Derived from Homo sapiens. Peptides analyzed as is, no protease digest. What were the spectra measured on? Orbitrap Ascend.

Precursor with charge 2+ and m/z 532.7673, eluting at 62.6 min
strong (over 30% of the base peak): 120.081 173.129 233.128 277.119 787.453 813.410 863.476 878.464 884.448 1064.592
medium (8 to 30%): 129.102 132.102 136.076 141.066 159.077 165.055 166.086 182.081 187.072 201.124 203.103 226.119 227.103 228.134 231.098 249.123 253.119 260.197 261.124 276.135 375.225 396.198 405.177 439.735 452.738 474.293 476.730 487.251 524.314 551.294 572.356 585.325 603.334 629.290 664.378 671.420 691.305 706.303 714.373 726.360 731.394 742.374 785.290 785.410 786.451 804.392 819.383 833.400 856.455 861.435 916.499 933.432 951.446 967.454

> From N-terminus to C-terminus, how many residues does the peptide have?
It has 9 residues.

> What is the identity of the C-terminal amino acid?
It is leucine or isoleucine (L/I).

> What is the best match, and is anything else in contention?
GEFQEVDKI
P(correct): 99%

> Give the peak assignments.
[(120.08, "imm F"), (878.46, "y7+"), (603.33, "y5+"), (731.39, "y6+"), (861.44, "y7-NH3+"), (159.08, "a2+"), (260.20, "y2+"), (714.37, "y6-NH3+"), (375.23, "y3+"), (132.10, "y1+"), (439.74, "y7++"), (187.07, "b2+"), (474.29, "y4+"), (405.18, "EFQ internal"), (585.33, "y5-H2O+"), (933.43, "b8+")]

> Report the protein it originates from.
Protein PRR14L (PRR14L, Q5THK1), residues 229 to 237.

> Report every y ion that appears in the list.
y1, y2, y3, y4, y5, y6 and y7.

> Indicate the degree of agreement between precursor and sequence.
The theoretical value, m/z 532.7666, yields a relative error of +1.4 ppm.

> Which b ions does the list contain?
b2 and b8.